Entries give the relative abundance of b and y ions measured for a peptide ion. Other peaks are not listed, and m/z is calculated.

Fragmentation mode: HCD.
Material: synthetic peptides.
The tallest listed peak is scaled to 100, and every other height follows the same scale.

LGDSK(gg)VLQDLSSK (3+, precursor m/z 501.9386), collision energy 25
147.113/10 "y(1)"
171.113/12 "b(2)"
234.145/8 "y(2)"
286.140/4 "b(3)"
321.177/15 "y(3)"
339.177/3 "y(6)²⁺"
357.693/4 "b(6)²⁺"
395.719/39 "y(7)²⁺"
414.235/4 "b(7)²⁺"
434.261/10 "y(4)"
445.253/16 "y(8)²⁺"
549.288/50 "y(5)"
566.322/4 "y(9)²⁺"
609.838/4 "y(10)²⁺"
615.310/8 "b(5)"
667.352/34 "y(11)²⁺"
677.346/100 "y(6)"
695.862/35 "y(12)²⁺"
714.378/32 "b(6)"
790.430/81 "y(7)"
827.462/7 "b(7)"
889.499/9 "y(8)"

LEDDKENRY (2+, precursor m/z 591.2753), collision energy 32
243.134/26 "b(2)"
412.698/18 "y(6)²⁺"
452.225/37 "y(3)"
470.212/41 "y(7)²⁺"
534.733/54 "y(8)²⁺"
581.268/36 "y(4)"
709.363/33 "y(5)"
939.417/100 "y(7)"
1068.459/28 "y(8)"

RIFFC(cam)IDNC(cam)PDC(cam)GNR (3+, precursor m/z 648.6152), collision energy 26
175.119/4 "y(1)"
270.192/3 "b(2)"
346.183/5 "y(3)"
359.650/22 "y(6)²⁺"
362.684/8 "b(5)²⁺"
417.261/9 "b(3)"
419.226/2 "b(6)²⁺"
439.666/9 "y(7)²⁺"
476.739/3 "b(7)²⁺"
496.687/3 "y(8)²⁺"
506.214/12 "y(4)"
533.761/7 "b(8)²⁺"
564.329/16 "b(4)"
613.776/43 "b(9)²⁺"
621.241/8 "y(5)"
718.294/100 "y(6)"
724.360/28 "b(5)"
837.444/15 "b(6)"
878.324/9 "y(7)"
952.471/16 "b(7)"
992.367/8 "y(8)"
1066.514/15 "b(8)"
1107.394/11 "y(9)"
1226.545/10 "b(9)"

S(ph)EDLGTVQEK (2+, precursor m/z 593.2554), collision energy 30
147.113/43 "y(1)"
276.155/15 "y(2)"
404.214/10 "y(3)"
412.075/15 "b(3)"
503.282/12 "y(4)"
604.330/13 "y(5)"
661.352/100 "y(6)"
774.436/93 "y(7)"
889.463/26 "y(8)"
1039.398/8 "b(9)"

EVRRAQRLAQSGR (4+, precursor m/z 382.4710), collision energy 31
160.090/7 "y(3)²⁺"
175.119/17 "y(1)"
232.140/28 "y(2)"
271.164/10 "b(4)²⁺"
299.511/14 "b(7)³⁺"
319.172/100 "y(3)"
360.884/3 "b(9)³⁺"
370.712/7 "b(6)²⁺"
381.555/24 "y(10)³⁺"
394.230/14 "y(7)²⁺"
403.571/7 "b(10)³⁺"
432.581/7 "b(11)³⁺"
447.231/28 "y(4)"
451.588/24 "b(12)³⁺"
458.260/24 "y(8)²⁺"
493.778/24 "y(9)²⁺"
518.268/7 "y(5)"
540.823/17 "b(9)²⁺"
541.320/10 "b(4)"
631.352/7 "y(6)"

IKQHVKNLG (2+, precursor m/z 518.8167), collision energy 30
189.123/14 "y(2)"
242.186/35 "b(2)"
303.166/9 "y(3)"
370.245/20 "b(3)"
398.227/9 "y(7)²⁺"
424.759/37 "b(7)²⁺"
431.261/29 "y(4)"
462.275/62 "y(8)²⁺"
481.301/100 "b(8)²⁺"
507.304/9 "b(4)"
530.330/16 "y(5)"
606.372/22 "b(5)"
667.389/36 "y(6)"
734.467/13 "b(6)"
795.447/34 "y(7)"
848.510/10 "b(7)"
923.542/5 "y(8)"

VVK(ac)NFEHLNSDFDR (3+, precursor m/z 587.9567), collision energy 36
175.119/73 "y(1)"
199.144/30 "b(2)"
369.250/12 "b(3)"
437.214/61 "y(3)"
502.233/37 "y(8)²⁺"
552.241/12 "y(4)"
639.273/31 "y(5)"
640.289/21 "y(10)²⁺"
697.310/34 "y(11)²⁺"
753.316/100 "y(6)"
782.363/55 "y(12)²⁺"
831.897/3 "y(13)²⁺"
866.400/93 "y(7)"
1003.459/77 "y(8)"
1132.502/36 "y(9)"
1279.570/18 "y(10)"
1393.613/12 "y(11)"